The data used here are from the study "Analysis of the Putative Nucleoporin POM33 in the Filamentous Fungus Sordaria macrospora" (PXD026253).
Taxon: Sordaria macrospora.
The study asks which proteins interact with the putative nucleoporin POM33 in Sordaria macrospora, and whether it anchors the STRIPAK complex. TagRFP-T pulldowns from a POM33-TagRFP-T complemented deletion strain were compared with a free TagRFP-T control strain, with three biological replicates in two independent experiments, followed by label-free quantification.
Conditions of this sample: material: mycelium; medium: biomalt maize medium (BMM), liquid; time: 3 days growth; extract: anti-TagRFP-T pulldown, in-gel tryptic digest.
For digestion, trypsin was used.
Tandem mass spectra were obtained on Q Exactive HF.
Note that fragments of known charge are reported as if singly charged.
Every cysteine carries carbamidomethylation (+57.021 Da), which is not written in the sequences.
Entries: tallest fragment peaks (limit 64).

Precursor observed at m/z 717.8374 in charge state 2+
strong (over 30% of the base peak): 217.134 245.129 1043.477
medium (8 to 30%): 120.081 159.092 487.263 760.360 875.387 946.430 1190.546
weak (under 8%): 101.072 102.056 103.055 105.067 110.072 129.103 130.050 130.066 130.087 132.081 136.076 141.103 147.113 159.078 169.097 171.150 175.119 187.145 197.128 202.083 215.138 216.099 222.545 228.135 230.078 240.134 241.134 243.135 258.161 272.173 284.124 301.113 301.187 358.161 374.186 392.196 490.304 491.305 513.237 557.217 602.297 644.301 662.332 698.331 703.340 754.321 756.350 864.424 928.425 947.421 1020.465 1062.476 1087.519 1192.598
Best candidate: FPFPADGTDSQPR [very high]
PTMs: none
Calculated monoisotopic mass: 1433.6575 Da
Precursor error: +1.9 ppm
Intensity explained: 74%
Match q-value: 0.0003
Protein: MEK1 (mek1, A0A8S8ZES9)
Precursor neutral mass: 1433.660 Da
Residues the ladder does not order: S10-Q11
Ions assigned: 101.072 -> Imm-Q, 120.081 -> Imm-F, 141.103 -> int. PA-CO, 159.078 -> int. GT, 169.097 -> int. PA, 175.119 -> y1, 216.099 -> int. SQ, 217.134 -> a2, 245.129 -> b2, 272.173 -> y2, 284.124 -> int. PAD, 374.186 -> b3-H2O, 392.196 -> b3, 487.263 -> y4, 513.237 -> y10-H2O^2, 557.217 -> int. PADGTD, 602.297 -> y5, 644.301 -> y12^2, 703.340 -> y6, 760.360 -> y7, 875.387 -> y8, 928.425 -> y9-H2O, 946.430 -> y9, 1043.477 -> y10, 1190.546 -> y11